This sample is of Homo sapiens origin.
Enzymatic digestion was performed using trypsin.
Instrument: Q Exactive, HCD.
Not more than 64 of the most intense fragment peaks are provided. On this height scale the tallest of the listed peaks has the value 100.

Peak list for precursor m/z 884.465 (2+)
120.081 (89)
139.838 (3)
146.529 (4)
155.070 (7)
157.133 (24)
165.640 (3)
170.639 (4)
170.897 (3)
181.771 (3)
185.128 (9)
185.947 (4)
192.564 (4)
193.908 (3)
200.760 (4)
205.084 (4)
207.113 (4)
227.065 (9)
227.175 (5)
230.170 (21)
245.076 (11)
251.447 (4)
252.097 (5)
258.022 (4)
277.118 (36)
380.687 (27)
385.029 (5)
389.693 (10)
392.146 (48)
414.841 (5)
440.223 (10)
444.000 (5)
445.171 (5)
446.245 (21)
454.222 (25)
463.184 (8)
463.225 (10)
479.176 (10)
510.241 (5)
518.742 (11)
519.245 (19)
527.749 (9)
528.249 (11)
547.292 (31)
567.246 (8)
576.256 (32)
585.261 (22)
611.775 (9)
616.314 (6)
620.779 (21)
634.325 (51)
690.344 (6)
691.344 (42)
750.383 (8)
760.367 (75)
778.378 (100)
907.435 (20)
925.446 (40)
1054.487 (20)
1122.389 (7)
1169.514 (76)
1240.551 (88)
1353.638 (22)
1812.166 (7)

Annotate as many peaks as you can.
778.378 = b_6+, 120.081 = imm(F), 1240.551 = b_10+, 1169.514 = b_9+, 760.367 = b_6-H2O+, 634.325 = b_4+, 392.146 = int. FED, 691.344 = b_5+, 925.446 = b_7+, 277.118 = int. FE, 547.292 = b_3+, 157.133 = int. AL-CO, 1353.638 = b_11+, 230.170 = whole tag, 446.245 = b_2+, 907.435 = b_7-H2O+, 1054.487 = b_8+, 245.076 = int. ED, 479.176 = int. SFED, 185.128 = int. AL, 227.065 = int. ED-H2O, 463.184 = int. FEDA, 750.383 = a_6+, 616.314 = b_4-H2O+, 227.175 = int. LL

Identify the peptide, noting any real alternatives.
[TMT6plex]-SETSGSFEDALLAIV
Estimated confidence: 99%
Other contenders: none

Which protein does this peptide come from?
Annexin A4 (ANXA4, P09525), residues 226 to 240.

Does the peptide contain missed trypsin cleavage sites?
No missed cleavages.

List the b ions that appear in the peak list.
b2, b3, b4, b5, b6, b7, b8, b9, b10 and b11.

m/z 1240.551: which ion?
What appears at m/z 1240.551 is b_10+, namely the first 10 residues (SETSGSFEDA), charge 1+.